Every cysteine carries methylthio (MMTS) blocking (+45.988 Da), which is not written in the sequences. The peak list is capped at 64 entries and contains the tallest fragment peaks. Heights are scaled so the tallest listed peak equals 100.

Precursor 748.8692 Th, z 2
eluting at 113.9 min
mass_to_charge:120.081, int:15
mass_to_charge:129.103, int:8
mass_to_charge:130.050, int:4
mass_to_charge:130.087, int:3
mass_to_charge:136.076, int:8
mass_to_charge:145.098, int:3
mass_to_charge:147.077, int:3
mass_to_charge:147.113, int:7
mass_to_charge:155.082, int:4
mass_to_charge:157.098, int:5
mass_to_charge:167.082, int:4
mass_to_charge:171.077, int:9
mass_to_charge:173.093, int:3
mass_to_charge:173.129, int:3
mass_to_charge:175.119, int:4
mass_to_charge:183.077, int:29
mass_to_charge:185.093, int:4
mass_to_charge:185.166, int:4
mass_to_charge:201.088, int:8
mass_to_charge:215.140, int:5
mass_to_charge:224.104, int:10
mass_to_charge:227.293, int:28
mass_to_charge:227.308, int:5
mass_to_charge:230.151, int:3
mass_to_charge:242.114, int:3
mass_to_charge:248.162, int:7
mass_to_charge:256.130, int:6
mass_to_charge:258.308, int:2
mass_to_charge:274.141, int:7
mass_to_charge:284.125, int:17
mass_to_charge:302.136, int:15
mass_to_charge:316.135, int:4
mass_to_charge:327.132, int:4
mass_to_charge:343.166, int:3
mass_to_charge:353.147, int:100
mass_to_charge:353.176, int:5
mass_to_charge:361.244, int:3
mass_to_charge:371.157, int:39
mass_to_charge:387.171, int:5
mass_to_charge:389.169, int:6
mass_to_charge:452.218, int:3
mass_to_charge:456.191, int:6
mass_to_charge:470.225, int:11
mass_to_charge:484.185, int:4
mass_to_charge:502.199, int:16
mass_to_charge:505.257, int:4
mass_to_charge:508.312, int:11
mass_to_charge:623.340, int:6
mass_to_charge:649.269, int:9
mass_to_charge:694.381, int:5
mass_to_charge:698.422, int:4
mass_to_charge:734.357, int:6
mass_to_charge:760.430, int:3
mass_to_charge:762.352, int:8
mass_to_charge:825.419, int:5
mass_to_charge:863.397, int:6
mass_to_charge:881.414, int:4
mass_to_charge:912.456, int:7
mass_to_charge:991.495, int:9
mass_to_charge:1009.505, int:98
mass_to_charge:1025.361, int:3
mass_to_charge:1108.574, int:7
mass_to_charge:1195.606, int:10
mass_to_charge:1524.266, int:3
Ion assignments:
147.11,y(1)
248.16,y(2)
361.24,y(3)
508.31,y(4)
623.34,y(5)
694.38,y(6)
825.42,y(7)
912.46,y(8)
1009.51,y(9)
505.26,y(9)++
1108.57,y(10)
1195.61,y(11)
130.05,b(1)
201.09,b(2)
302.14,b(3)
389.17,b(4)
129.10,y(1)-H2O
130.09,y(1)-NH3
230.15,y(2)-H2O
991.50,y(9)-H2O
183.08,b(2)-H2O
284.13,b(3)-H2O
371.16,b(4)-H2O
470.23,b(5)-H2O
173.09,a(2)
274.14,a(3)
157.10,PS-CO internal
167.08,PS-H2O internal
185.09,PS internal
215.14,LT internal
316.14,PSM internal
387.17,PSMA internal
502.20,PSMAD internal
649.27,PSMADF internal
120.08,imm. F
Interpretation: [+42.0106]-SATSVPSMADFLTK
How sure: confident, 99%
Also possible: none found
Elemental formula: C65H105N15O23S | Calculated monoisotopic mass: 1495.7228 Da | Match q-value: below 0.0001 | Order not fixed by the main ion series: none

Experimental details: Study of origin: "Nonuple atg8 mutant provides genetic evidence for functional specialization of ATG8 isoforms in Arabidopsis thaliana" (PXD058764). Sample source (organism): Arabidopsis thaliana. Sample conditions: strain: Col-0; material: seedlings, 7-day-old; extract: streptavidin pull-down of biotinylated proteins, on-bead trypsin digest. The protease used was trypsin. Measured on Orbitrap Exploris 480 (HCD).